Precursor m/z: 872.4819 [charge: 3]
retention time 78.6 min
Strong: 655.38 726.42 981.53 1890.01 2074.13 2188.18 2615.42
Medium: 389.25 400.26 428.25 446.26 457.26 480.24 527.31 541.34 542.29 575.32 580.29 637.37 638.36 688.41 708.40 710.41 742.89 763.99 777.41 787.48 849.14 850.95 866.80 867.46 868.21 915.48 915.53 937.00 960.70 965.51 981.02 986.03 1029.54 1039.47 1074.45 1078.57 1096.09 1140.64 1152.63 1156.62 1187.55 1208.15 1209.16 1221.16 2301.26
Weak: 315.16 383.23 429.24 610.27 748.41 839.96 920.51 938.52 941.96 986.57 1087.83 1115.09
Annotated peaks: y3 = 389.25, y4 = 446.26, y5 = 575.32, y6 = 688.41, y7 = 787.48, y9 = 915.53, y16++ = 839.96, y18 = 1890.01, y19++ = 981.02, y20 = 2074.13, y21 = 2188.18, y22 = 2301.26, y23++ = 1208.15, b3 = 315.16, b4 = 428.25, b5 = 542.29, b6 = 655.38, b7 = 726.42, b16++ = 850.95, b24++ = 1221.16, y4-NH3 = 429.24, y18-NH3++ = 937.00, b6-H2O = 637.37, b6-NH3 = 638.36, b7-H2O = 708.40, a4 = 400.26, prec-NH3+++ = 866.80, prec = 2615.42
ID: SININLAPNPSHLETVGAVIEGITR, probability 99%
Theoretical neutral mass: 2614.4079 Da; Precursor error: +6.1 ppm; Bond coverage: 14 of 24; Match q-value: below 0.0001

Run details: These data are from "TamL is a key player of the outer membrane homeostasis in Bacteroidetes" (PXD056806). Source organism: Flavobacterium johnsoniae. Conditions of this sample: medium: CYE medium. Cleaved with trypsin. These spectra were measured on timsTOF Pro.